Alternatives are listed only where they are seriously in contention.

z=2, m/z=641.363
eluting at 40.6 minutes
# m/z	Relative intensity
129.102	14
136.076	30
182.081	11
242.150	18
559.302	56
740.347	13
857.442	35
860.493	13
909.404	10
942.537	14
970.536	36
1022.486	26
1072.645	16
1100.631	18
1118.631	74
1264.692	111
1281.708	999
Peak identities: imm. Y (136.076); y1 (182.081); b7-NH3 (857.442); y7 (860.493); b8-NH3 (970.536); a9 (1072.645); b9 (1100.631)
Proposed peptides:
1. RQHPRAQLLY (weak)

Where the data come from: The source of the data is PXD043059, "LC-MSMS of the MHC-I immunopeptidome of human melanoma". Source species: Homo sapiens. Experimental condition: extract: MHC class I immunoprecipitated peptides. Digestion protocol: none (no protease). Acquisition was done on orbitrap.